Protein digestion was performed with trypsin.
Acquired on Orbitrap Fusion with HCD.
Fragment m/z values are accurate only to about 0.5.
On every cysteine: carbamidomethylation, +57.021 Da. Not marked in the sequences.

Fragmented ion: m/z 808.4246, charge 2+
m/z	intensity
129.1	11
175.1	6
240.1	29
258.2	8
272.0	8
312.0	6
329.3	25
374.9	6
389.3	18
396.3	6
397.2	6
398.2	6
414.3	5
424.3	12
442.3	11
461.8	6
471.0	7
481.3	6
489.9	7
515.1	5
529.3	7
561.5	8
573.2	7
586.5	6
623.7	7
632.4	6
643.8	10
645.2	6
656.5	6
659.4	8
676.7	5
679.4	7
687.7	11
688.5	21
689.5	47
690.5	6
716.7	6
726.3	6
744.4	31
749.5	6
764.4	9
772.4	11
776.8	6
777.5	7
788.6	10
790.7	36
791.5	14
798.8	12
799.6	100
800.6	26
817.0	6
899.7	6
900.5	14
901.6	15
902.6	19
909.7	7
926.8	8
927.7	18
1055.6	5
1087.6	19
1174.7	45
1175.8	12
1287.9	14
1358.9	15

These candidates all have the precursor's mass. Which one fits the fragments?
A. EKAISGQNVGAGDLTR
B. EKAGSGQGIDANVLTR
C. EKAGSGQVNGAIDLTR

Choose A, EKAISGQNVGAGDLTR. Series b and y, matched ions: 20 for A, 10 for B and 8 for C.

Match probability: 0.99
What each peak is: 175.1 (y1+) | 389.3 (y3+) | 561.5 (y5+) | 632.4 (y6+) | 689.5 (y7+) | 788.6 (y8+) | 902.6 (y9+) | 1087.6 (y11+) | 1174.7 (y12+) | 1287.9 (y13+) | 1358.9 (y14+) | 258.2 (b2+) | 329.3 (b3+) | 442.3 (b4+) | 529.3 (b5+) | 586.5 (b6+) | 927.7 (b9+) | 1055.6 (b11+) | 424.3 (b4-H2O+) | 909.7 (b9-H2O+) | 414.3 (a4+) | 899.7 (a9+) | 799.6 (p-H2O++) | 690.5 (y7+ 13C) | 1175.8 (y12+ 13C)